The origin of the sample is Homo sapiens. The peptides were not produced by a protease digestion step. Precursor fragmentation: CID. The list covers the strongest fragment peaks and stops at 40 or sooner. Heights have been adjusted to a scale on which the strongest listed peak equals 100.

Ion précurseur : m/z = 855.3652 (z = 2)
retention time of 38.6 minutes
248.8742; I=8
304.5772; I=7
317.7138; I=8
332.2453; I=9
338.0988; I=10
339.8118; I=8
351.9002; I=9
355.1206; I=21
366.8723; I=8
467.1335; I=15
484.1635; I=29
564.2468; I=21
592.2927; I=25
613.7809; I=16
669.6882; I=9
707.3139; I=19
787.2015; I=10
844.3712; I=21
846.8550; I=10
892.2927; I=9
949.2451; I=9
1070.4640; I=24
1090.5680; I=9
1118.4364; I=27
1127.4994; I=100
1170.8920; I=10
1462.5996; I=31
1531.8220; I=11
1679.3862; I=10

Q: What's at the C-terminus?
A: Lysine, written K.

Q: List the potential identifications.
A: [Gln->pyro-Glu]-QNEEVGPEHDSQETK (99%)

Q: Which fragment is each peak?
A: b3-17 338.0988, b3 355.1206, b4-17 467.1335, b4 484.1635, y10^2+ 564.2468, y5 592.2927, y11^2+ 613.7809, y6 707.3139, y7 844.3712, prec-17^2+ 846.8550, y9 1070.4640, b10 1118.4364, y10 1127.4994

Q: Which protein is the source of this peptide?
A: CapZ-interacting protein (RCSD1, Q6JBY9), residues 323 to 337.

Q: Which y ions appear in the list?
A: y5, y6, y7, y9, y10 and y11.

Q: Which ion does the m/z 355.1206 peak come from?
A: Peak m/z 355.1206 -> b3: the first 3 residues (QNE), charge 1+.